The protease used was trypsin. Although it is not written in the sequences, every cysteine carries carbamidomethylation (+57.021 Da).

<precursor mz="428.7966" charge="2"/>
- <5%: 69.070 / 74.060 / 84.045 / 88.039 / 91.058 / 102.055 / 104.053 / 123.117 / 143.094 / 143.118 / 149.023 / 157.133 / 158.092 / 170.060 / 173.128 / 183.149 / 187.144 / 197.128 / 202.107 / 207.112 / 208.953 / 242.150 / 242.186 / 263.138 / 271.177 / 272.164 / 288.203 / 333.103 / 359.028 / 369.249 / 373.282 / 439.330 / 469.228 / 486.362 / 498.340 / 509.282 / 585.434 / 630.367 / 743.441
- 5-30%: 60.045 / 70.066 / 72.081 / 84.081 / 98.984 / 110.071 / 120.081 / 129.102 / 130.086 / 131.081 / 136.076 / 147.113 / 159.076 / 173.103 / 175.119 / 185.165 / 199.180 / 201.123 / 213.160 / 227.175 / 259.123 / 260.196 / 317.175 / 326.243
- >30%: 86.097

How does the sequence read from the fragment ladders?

Precursor at m/z 428.7966 and 2+, hence neutral mass 855.579 Da.

y ladder, read from the C-terminal end, beginning with water plus a proton (19.018):
y1 147.113: +128.095 = K
y2 260.196: +113.083 = L/I
y3 373.282: +113.086 = L/I
y4 486.362: +113.080 = L/I
y5 585.434: +99.072 = V
Going from the last y ion to the whole peptide (MH+): 271.15 = an unassigned stretch

b series, read from the N-terminus, starting from a proton (1.007):
b2 159.076: +158.069 = possibly A + S, or G + T
b3 272.164: +113.088 = L/I

Together the steps give [158.069 Da]LVLLLK, with each open stretch written as its mass. I and L are not distinguished.

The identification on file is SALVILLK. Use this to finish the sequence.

SA weighs 158.069, for the gap of 158.069.
The peptide's calculated mass is 855.579 Da.

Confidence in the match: 0.99
Fragment annotation: y1 147.113; y2 260.196; y3 373.282; y4 486.362; y5 585.434; b2 159.076; b3 272.164; y1-H2O 129.102; y1-NH3 130.086; y2-H2O 242.186; a1 60.045; a2 131.081; int LV-CO 185.165; int IL-CO 199.180; int LV 213.160; int IL 227.175; int LVI 326.243; int LVIL 439.330; immonium V 72.081; immonium K-NH3 84.081; immonium L/I 86.097